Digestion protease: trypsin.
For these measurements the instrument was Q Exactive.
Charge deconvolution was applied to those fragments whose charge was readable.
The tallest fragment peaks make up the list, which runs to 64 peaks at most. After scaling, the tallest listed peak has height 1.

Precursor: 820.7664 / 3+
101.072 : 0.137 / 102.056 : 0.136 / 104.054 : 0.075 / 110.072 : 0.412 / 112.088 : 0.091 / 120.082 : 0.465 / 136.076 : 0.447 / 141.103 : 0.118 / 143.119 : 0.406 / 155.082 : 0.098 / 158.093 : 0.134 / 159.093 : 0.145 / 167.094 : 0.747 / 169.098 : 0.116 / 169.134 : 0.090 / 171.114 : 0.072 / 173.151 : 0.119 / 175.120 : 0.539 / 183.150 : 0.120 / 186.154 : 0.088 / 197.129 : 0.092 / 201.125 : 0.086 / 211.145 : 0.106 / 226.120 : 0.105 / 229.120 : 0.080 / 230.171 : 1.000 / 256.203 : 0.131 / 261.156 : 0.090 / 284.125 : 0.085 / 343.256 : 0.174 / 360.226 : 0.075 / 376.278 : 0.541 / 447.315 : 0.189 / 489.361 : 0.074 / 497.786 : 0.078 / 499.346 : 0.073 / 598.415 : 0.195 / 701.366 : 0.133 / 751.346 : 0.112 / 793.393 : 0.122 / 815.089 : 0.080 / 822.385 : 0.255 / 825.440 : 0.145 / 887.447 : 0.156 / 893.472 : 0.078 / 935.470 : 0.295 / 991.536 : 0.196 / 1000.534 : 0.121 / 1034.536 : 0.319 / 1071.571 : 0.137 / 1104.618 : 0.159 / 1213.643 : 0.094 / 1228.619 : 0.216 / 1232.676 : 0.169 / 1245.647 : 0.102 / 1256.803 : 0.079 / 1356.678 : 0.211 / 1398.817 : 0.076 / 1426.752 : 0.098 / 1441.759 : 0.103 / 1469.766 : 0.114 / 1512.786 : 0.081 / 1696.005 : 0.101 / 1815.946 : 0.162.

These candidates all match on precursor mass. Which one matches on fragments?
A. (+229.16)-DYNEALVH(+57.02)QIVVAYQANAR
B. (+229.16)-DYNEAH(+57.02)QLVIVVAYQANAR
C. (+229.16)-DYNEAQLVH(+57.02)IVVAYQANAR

Answer: A, (+229.16)-DYNEALVH(+57.02)QIVVAYQANAR.

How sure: 0.90
Peak assignments: 101.072 = imm(Q) | 102.056 = imm(E) | 110.072 = imm(H) | 112.088 = imm(R-NH3) | 136.076 = imm(Y) | 158.093 = y1-NH3 | 175.120 = y1 | 230.171 = tag ion | 751.346 = b4 | 793.393 = y7 | 815.089 = prec-NH3³⁺ | 822.385 = b5 | 825.440 = b12-H2O²⁺ | 935.470 = b6 | 991.536 = y9 | 1034.536 = b7 | 1104.618 = y10 | 1228.619 = b8 | 1232.676 = y11 | 1356.678 = b9 | 1426.752 = y12 | 1441.759 = a10 | 1469.766 = b10